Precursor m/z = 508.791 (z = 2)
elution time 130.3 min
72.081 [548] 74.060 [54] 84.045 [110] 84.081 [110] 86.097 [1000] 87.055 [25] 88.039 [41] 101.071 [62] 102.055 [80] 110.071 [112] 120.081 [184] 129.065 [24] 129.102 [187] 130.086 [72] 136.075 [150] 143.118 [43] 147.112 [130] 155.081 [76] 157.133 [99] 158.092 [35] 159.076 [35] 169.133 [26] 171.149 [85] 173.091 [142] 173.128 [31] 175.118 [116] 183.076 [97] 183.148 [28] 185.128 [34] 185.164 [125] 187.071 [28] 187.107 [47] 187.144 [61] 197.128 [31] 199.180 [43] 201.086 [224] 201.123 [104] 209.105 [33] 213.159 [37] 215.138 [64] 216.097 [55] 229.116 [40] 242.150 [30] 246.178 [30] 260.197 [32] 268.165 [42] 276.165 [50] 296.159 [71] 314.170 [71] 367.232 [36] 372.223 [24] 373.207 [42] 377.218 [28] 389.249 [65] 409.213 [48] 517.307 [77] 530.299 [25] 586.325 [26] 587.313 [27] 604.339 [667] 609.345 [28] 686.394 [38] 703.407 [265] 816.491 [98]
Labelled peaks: 175.118: y1 +R, 276.165: y2 +T, 389.249: y3 +L, 517.307: y4 +Q, 604.339: y5 +S, 703.407: y6 +V, 816.491: y7 +L, 201.086: b2 +EA, 314.170: b3 +L, 158.092: y1-NH3, 372.223: y3-NH3, 586.325: y5-H2O, 587.313: y5-NH3, 183.076: b2-H2O, 296.159: b3-H2O, 102.055: a1, 173.091: a2, 157.133: int. AL-CO, 185.128: int. AL, 185.164: int. LV-CO, 187.107: int. VS, 187.144: int. LT-CO, 197.128: int. LT-H2O, 213.159: int. LV, 215.138: int. LT, 216.097: int. SQ, 242.150: int. QL, 72.081: imm V, 74.060: imm T, 84.045: imm E-H2O, 86.097: imm L/I, 101.071: imm Q
Peptide: EALVSQLTR
Confidence: 99%
Alternatives: nothing close
Theoretical neutral mass: 1015.5662 Da
Matched intensity: 70%
Cleavages seen: 7 of 8
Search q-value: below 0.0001
Neutral mass: 1015.567 Da

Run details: The sample originates from Danio rerio. The sample: material: whole brain homogenate. For digestion, trypsin was used. Instrument used: Q Exactive.